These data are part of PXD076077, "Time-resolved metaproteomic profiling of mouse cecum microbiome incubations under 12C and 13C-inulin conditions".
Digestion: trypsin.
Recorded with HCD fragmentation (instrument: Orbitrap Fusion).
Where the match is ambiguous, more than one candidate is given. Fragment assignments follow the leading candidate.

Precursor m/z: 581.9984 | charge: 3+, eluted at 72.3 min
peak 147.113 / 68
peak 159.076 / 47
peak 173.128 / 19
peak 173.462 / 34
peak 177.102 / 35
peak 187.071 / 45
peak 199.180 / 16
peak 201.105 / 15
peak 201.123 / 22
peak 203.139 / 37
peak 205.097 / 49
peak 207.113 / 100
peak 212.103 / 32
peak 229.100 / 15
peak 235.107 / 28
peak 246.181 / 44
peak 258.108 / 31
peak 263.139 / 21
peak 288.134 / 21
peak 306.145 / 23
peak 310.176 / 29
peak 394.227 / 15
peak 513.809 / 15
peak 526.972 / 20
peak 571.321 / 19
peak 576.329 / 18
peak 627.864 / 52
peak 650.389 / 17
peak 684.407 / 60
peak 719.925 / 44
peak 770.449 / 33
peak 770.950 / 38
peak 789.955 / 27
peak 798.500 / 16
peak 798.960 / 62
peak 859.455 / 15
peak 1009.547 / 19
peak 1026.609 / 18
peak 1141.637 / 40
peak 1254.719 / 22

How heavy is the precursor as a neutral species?
From (m/z − 1.00728) × 3 we get 1742.973 Da.

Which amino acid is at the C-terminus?
Lysine [K].

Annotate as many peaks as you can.
y1+ at 147.113, y14++ at 798.960, y11++ at 684.407, y10++ at 627.864, b2+ at 205.097, int(GT) at 159.076, y2+ at 246.181, y12++ at 719.925, y9+ at 1141.637, y13++ 13C at 770.950, a2+ at 177.102, y13++ at 770.449, y14-H2O++ at 789.955, b3+ at 306.145, y10+ at 1254.719, b3-H2O+ at 288.134, y9++ at 571.321, y8+ at 1026.609, y6+ at 798.500, y8++ at 513.809

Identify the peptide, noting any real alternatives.
FGTALLDIDRPWIVK
Estimated confidence: 0.99

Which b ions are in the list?
b2 and b3.